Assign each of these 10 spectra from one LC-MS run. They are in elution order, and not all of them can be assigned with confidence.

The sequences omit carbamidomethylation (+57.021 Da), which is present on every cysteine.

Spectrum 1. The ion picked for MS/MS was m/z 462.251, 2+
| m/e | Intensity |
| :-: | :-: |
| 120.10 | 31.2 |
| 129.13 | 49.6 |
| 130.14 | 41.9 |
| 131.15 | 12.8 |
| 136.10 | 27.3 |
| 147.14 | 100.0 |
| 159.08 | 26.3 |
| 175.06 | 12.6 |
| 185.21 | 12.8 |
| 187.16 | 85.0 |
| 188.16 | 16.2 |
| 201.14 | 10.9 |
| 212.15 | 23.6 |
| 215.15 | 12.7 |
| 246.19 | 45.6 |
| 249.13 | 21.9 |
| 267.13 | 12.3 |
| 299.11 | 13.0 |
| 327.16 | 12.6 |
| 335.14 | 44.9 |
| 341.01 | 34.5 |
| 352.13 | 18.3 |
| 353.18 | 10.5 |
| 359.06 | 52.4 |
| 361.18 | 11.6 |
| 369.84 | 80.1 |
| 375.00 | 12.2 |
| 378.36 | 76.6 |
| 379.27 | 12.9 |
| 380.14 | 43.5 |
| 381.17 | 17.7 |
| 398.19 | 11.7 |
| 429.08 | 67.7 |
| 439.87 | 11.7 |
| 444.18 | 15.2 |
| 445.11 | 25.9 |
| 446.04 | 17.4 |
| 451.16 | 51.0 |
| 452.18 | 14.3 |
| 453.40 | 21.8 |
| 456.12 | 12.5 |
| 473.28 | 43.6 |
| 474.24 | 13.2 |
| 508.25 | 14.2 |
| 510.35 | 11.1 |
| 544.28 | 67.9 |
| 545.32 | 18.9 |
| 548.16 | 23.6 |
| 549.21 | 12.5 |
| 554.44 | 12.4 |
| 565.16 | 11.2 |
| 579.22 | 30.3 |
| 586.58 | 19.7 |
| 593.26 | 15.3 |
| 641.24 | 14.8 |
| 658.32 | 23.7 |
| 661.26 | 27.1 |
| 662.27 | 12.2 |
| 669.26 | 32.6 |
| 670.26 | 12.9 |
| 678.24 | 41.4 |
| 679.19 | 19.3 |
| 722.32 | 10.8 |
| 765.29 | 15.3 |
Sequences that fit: {"(pyro)-QGPNANLVK": "firm, 99%"}
Peak labels: y1-H2O 129.13, y1 147.14, y2 246.19, b3-NH3 249.13, y7²⁺ 378.36, b4 380.14, b5 451.16, b5 isotope 452.18, parent-H2O²⁺ 453.40, y4 473.28, y4 isotope 474.24, y5 544.28, y5 isotope 545.32, b6-NH3 548.16, b6 565.16, y6 658.32, b7-NH3 661.26, b7-NH3 isotope 662.27, b7 678.24, b7 isotope 679.19

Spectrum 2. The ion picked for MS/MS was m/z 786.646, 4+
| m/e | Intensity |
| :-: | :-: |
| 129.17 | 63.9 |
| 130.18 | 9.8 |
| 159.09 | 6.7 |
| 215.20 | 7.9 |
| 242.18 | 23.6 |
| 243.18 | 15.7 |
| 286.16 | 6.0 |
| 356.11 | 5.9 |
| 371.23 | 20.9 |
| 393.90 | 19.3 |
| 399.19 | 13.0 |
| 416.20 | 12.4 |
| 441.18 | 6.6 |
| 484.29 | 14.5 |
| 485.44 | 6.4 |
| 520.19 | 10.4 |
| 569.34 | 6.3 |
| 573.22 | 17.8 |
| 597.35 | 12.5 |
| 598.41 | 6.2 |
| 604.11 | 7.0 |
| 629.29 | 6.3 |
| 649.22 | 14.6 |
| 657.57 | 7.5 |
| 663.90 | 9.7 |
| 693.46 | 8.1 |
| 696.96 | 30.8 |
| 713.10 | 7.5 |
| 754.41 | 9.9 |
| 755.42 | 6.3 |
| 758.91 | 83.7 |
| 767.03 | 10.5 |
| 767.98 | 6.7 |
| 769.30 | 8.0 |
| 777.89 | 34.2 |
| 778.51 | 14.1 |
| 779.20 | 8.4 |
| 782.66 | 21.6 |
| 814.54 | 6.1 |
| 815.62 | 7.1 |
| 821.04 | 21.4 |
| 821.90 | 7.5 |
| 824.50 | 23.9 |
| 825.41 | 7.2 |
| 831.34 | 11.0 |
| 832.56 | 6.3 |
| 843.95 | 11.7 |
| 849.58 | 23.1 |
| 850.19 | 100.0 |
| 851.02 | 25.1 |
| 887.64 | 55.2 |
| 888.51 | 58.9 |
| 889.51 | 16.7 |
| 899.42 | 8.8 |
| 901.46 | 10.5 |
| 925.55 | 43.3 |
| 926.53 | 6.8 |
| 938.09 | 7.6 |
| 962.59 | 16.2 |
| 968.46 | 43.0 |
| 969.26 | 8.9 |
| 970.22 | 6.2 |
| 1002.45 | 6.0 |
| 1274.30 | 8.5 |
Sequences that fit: {"IKELISEGADVNVKDFAGWTALHEACNR": "firm, 99%"}
Peak labels: imm(W) 159.09, b2 242.18, b3 371.23, y6²⁺ 393.90, b4 484.29, b4 isotope 485.44, y4 520.19, b5 597.35, b5 isotope 598.41, y10²⁺ 629.29, y5 649.22, y17³⁺ 663.90, y12²⁺ 693.46, y18³⁺ 696.96, y20³⁺ 758.91, y13²⁺ 767.03, y6-NH3 769.30, y21³⁺ 777.89, y22³⁺ 821.04, y14²⁺ 824.50, y23³⁺ 850.19, y24³⁺ 887.64, y15²⁺ 888.51, y7 899.42, y25³⁺ 925.55, y16²⁺ 938.09, y26³⁺ 968.46, y23²⁺ 1274.30

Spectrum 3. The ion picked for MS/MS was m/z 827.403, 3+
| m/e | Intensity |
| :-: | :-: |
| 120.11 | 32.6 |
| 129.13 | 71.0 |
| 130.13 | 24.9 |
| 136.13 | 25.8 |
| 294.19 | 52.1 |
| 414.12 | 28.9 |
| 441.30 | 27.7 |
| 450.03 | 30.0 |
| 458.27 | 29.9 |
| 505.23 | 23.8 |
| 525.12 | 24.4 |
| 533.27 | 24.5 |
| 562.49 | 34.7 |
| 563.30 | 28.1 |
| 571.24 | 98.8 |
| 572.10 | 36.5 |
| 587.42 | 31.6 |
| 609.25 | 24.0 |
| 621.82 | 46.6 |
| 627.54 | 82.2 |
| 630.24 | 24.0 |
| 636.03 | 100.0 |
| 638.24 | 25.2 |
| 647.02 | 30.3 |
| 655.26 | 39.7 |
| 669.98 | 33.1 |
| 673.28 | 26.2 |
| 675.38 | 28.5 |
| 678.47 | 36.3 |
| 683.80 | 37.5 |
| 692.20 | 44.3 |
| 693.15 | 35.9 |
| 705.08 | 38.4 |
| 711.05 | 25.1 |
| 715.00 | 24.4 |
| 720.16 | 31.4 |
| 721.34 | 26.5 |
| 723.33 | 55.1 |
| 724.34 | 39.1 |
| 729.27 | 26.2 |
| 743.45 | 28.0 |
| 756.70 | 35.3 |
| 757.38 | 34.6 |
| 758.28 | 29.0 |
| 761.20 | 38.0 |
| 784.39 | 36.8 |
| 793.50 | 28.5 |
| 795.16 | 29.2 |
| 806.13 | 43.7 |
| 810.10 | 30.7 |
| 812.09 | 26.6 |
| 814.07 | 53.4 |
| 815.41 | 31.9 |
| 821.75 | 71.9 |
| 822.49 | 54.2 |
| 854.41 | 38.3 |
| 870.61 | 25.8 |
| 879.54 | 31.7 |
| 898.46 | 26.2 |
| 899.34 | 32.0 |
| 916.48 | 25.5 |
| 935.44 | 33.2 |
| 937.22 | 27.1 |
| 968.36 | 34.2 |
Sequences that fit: {"RKELQENQDEIENMMNAIFK": "firm, 99%"}
Peak labels: imm(F) 120.11, a1 or y1-H2O 129.13, y2 294.19, b3 414.12, b7²⁺ 450.03, b9²⁺ 571.24, b10²⁺ 636.03, b5-NH3 638.24, b11²⁺ or b17³⁺ 692.20, y6 723.33, b12²⁺ 756.70, b6 784.39, b13²⁺ 814.07, parent-H2O³⁺ 821.75, y7 854.41, b14-H2O²⁺ 870.61, b14²⁺ 879.54, b7 898.46, y8 968.36

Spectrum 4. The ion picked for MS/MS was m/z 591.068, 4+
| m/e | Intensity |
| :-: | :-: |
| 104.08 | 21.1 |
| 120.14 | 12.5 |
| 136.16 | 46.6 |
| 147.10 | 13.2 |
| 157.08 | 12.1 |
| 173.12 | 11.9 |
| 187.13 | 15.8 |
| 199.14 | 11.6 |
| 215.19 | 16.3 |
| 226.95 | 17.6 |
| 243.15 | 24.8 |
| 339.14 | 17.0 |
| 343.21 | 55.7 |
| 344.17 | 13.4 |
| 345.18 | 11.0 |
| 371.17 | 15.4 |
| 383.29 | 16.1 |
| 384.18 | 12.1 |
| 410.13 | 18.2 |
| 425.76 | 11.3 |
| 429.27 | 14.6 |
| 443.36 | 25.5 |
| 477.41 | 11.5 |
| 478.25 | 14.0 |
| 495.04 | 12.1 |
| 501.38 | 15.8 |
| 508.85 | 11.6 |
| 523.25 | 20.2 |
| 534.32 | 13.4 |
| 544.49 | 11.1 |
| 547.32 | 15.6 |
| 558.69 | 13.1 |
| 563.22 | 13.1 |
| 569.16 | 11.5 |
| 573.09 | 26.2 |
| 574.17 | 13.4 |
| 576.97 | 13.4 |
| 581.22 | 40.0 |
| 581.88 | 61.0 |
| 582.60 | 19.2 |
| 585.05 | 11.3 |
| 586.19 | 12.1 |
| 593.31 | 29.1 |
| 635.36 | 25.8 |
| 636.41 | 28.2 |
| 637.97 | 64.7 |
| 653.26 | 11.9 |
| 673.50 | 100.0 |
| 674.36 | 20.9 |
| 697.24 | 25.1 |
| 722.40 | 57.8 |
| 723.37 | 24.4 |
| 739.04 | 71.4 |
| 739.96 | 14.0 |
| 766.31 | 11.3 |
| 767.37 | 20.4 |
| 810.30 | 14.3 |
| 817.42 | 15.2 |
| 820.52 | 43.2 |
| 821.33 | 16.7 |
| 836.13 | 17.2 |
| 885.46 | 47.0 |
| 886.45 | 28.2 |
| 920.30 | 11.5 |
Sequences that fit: {"LRLPLEYMAICALCAKDPVK": "firm, 99%"}
Peak labels: imm(M) 104.08, imm(Y) 136.16, y1 147.10, y3 343.21, b3 383.29, b7²⁺ or y12-H2O³⁺ 443.36, y9²⁺ 501.38, b8²⁺ 508.85, b9²⁺ 544.49, y10²⁺ 581.22, y5 586.19, b5 593.31, y11²⁺ 637.97, y12²⁺ 673.50, b6 722.40, b6 isotope 723.37, y13²⁺ 739.04, y7 817.42, y14²⁺ 820.52, b7 885.46, b7 isotope 886.45

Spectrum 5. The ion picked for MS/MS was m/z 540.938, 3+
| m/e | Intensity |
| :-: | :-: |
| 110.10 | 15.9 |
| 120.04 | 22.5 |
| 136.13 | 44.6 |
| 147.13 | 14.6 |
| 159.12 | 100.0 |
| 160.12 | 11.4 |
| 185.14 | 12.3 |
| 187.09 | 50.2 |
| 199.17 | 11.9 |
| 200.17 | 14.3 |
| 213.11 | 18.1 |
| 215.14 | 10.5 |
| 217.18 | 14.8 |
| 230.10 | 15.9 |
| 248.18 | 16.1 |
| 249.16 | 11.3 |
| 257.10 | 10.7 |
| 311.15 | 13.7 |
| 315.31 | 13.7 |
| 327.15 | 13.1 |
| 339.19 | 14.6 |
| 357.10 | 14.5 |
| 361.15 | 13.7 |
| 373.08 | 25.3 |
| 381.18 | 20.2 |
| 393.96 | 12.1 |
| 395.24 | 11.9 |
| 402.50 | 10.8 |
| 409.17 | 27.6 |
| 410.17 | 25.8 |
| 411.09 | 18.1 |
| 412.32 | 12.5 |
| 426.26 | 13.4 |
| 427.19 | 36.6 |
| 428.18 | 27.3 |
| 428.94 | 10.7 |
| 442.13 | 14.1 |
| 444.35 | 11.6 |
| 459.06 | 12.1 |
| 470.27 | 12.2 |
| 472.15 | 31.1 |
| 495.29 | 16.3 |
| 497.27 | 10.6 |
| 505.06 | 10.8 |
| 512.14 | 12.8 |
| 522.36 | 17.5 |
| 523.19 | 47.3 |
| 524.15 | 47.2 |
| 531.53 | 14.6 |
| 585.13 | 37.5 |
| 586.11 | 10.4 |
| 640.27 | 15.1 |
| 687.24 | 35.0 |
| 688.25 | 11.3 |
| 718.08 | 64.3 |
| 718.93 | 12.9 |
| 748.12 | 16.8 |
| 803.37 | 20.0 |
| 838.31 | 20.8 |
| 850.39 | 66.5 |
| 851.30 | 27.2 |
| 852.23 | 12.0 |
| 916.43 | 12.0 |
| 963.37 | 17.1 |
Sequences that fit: {"SVPDCVLYYYLTK": "firm, 99%"}
Peak labels: imm(Y) 136.13, y1 147.13, a2 159.12, b2 187.09, y2 248.18, y3 361.15, y5 687.24, y5 isotope 688.25, y11²⁺ 718.08, y6 850.39, y6 isotope 851.30, y7 963.37

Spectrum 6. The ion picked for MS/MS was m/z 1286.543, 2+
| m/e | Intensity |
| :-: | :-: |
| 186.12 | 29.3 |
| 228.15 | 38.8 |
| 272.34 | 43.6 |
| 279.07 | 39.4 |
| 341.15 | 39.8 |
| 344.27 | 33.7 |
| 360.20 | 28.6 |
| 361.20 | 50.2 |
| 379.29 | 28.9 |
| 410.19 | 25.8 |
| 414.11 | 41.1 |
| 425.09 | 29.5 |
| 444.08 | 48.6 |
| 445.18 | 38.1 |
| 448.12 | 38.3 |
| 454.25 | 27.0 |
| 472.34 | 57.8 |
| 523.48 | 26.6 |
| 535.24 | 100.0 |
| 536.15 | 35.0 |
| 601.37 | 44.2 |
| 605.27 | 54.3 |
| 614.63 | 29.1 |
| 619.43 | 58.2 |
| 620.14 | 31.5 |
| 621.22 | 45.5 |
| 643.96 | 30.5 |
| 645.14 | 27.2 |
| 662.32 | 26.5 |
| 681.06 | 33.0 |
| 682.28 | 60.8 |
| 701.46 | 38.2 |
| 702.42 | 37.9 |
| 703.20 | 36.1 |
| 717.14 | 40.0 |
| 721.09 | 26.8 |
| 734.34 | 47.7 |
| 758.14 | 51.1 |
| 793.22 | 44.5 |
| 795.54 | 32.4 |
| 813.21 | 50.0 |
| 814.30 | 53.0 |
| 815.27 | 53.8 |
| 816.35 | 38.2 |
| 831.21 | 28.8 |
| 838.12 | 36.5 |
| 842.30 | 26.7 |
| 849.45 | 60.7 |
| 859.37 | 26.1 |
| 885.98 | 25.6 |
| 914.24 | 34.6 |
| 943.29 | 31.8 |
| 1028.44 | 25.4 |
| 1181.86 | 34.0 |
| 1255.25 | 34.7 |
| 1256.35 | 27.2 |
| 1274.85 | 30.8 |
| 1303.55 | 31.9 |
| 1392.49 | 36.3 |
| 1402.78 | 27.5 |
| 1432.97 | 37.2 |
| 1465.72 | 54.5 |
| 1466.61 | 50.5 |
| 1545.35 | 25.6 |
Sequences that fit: {"GTSLMEDDEEPIVEDVM(ox)MSSEGR": "tentative, 60%", "GTSLMEDDEEPIVEDVMM(ox)SSEGR": "speculative, 25%"}
These differ only in where the modification sits.
Peak labels, taking the likeliest candidate: b3-H2O 228.15, b4-H2O 341.15, y3 361.20, y4 448.12, b5-H2O 472.34, y5 535.24, y5 isotope 536.15, b6-H2O 601.37, b6 619.43, b7 734.34, y7 813.21, b8-H2O 831.21, b8 849.45, y13 1465.72, y13 isotope 1466.61

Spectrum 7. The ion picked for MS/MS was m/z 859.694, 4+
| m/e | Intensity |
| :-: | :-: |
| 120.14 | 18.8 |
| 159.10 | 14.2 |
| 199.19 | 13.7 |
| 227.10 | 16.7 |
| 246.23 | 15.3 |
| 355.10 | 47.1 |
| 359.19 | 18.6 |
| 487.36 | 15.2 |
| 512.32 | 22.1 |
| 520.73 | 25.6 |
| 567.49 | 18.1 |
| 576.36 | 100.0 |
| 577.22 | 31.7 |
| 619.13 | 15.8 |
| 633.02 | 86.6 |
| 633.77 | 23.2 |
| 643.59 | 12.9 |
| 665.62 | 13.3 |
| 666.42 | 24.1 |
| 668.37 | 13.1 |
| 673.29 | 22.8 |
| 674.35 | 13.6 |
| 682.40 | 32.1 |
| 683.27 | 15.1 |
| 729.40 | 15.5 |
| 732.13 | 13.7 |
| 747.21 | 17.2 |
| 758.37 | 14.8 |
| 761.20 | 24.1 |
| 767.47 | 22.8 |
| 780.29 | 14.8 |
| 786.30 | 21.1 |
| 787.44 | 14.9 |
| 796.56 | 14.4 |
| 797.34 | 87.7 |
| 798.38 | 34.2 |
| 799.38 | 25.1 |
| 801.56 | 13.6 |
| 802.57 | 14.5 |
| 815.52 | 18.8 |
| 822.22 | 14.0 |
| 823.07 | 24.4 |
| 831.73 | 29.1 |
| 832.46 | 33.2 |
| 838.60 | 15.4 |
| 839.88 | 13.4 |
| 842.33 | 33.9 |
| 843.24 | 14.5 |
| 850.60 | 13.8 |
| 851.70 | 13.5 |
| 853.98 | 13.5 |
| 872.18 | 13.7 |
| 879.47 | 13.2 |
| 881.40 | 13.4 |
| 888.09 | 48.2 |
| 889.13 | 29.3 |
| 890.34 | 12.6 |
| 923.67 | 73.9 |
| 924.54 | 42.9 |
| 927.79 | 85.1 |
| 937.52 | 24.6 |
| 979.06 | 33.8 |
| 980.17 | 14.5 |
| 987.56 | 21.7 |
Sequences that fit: {"TGIEHGAMPEQIVVQALQCSHYSILWQLVK": "firm, 99%"}
Peak labels: y2 246.23, y3 359.19, y4 487.36, b10²⁺ 512.32, b11²⁺ 576.36, b12²⁺ 633.02, b7 666.42, y5 673.29, b13²⁺ 682.40, b14²⁺ 732.13, y12²⁺ 767.47, y6 786.30, b8 797.34, b8 isotope 798.38, b16²⁺ or y13²⁺ 831.73, b17²⁺ 888.09, y15²⁺ 923.67, y16²⁺ 987.56

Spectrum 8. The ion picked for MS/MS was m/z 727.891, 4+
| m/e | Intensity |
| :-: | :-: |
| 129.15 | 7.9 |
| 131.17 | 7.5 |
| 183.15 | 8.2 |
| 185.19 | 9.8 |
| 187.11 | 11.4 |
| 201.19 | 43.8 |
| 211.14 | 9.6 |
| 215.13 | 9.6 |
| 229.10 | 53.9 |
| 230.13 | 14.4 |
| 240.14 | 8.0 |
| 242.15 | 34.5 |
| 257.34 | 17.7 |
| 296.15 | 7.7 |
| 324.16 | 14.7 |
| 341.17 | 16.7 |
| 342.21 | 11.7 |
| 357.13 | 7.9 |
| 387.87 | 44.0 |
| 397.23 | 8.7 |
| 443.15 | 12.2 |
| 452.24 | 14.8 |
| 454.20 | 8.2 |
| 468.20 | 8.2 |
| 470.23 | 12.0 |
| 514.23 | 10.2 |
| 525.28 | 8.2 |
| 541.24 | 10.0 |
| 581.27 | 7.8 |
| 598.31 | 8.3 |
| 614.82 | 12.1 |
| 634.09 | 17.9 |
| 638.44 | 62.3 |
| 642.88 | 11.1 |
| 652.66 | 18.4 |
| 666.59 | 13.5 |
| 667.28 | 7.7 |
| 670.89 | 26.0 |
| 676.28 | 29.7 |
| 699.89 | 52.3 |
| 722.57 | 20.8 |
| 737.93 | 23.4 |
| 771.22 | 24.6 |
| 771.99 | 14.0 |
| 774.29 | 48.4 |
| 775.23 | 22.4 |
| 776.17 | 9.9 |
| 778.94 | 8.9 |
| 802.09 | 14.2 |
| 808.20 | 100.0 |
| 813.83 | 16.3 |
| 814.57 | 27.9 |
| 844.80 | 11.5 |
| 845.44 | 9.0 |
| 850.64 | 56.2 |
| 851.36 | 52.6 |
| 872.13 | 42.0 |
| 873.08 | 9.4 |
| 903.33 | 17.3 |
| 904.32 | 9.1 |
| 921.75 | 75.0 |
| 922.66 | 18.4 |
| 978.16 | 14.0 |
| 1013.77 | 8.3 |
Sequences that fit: {"EVIQQTLAAIVDAIKLDAIEPYHSDR": "firm, 99%"}
Peak labels: a2 201.19, b2-H2O 211.14, b2 229.10, b3-H2O 324.16, y6²⁺ 387.87, b4-H2O or y7²⁺ 452.24, b4 470.23, y4 514.23, b5-NH3 581.27, b5 598.31, y16³⁺ 614.82, y19³⁺ 699.89, y12²⁺ 722.57, y21³⁺ 771.22, y6 774.29, y6 isotope 775.23, y13²⁺ 778.94, y14²⁺ 814.57, y15²⁺ 872.13, y7 903.33, y7 isotope 904.32, y16²⁺ 921.75, y17²⁺ 978.16, y18²⁺ 1013.77

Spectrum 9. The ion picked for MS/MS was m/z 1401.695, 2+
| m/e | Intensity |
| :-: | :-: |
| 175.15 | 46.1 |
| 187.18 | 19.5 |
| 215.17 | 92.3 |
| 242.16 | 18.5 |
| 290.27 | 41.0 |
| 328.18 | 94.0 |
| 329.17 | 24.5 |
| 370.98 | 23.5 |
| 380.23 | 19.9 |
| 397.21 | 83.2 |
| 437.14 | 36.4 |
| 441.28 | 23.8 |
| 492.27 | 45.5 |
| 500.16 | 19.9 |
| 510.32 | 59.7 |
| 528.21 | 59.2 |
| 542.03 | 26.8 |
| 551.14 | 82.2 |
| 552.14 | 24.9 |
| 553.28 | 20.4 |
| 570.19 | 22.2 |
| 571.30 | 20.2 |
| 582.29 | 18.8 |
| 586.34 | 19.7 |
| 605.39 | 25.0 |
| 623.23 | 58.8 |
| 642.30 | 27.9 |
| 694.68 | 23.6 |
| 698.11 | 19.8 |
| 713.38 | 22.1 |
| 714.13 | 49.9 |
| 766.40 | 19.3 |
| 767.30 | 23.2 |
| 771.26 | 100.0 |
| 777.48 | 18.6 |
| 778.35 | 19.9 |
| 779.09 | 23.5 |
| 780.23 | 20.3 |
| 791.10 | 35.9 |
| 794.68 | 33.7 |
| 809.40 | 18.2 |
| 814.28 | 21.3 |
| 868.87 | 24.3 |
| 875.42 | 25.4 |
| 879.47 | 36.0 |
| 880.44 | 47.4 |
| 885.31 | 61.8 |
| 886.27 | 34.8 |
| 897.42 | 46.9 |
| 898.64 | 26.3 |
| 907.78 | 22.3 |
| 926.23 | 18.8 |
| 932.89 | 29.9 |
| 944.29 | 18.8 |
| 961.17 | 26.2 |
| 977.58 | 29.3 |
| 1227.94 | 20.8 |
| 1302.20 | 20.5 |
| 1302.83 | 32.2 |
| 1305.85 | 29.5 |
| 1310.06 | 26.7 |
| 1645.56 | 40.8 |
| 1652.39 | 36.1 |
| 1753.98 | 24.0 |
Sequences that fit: {"TLILSLQQLFNEM(ox)IQENGYNFDR": "firm, 99%"}
Peak labels: y1 175.15, a2 187.18, b2 215.17, y2 290.27, b3 328.18, y3 437.14, b4 441.28, b5-H2O 510.32, b5 528.21, y4 551.14, y4 isotope 552.14, y5 714.13, y12²⁺ 766.40, y6 771.26, y13-H2O²⁺ 814.28, b8-H2O 879.47, b8-NH3 880.44, y7 885.31, y7 isotope 886.27, b8 897.42, y13 1645.56

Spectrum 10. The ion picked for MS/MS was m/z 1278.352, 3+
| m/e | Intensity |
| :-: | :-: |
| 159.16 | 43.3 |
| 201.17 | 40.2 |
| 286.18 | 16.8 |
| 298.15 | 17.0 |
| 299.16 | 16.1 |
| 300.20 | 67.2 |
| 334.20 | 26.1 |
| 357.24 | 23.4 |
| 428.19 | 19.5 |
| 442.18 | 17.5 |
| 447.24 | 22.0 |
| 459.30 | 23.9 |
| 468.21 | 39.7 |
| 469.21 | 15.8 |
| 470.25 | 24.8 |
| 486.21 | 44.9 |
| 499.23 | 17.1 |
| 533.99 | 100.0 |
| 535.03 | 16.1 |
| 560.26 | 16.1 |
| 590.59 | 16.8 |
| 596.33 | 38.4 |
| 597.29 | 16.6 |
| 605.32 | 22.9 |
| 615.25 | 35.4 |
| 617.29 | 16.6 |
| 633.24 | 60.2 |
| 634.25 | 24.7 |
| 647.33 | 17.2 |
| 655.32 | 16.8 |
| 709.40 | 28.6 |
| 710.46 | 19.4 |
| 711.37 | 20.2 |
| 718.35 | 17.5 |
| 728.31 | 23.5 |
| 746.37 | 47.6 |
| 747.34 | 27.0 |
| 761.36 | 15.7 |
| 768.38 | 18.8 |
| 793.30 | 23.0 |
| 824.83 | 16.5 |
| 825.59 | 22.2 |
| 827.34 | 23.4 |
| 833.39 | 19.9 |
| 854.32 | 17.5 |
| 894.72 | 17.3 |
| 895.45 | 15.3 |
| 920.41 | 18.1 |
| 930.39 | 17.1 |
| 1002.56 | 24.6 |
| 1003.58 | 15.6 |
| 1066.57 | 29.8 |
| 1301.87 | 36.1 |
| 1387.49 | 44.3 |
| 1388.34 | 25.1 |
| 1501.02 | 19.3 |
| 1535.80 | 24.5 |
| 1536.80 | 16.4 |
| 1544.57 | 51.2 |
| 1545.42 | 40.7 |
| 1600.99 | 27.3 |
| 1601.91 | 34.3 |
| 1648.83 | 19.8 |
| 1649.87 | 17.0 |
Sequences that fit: {"EAVWFLSNITAGNQQQVQAVIDAGLIPM(ox)IIHQLAK": "good, 90%"}
Peak labels: imm(W) 159.16, b2 201.17, b3 300.20, y4-NH3 442.18, y4 459.30, b4-H2O 468.21, b4-H2O isotope 469.21, b4 486.21, y9²⁺ 533.99, y10²⁺ 590.59, y5 596.33, y5 isotope 597.29, a5 605.32, b5-H2O 615.25, b5 633.24, b5 isotope 634.25, y6 709.40, a6 718.35, b6-H2O 728.31, b6 746.37, b6 isotope 747.34, y14²⁺ or y21³⁺ 768.38, b7 833.39, b8-NH3 930.39, y9 1066.57, y26²⁺ 1387.49, y28²⁺ 1501.02, y14 1535.80, y14 isotope 1536.80, y29²⁺ 1544.57, y30²⁺ 1600.99, y15 1648.83, y15 isotope 1649.87

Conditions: The sample is from Mus musculus. Experimental condition: material: cells; treatment: bait: wild-type EGFP-ANKRD11. Enzymatic digestion was performed using trypsin. Peptides were fragmented with HCD. Fragments were measured at unit resolution, so match them within 0.5 m/z.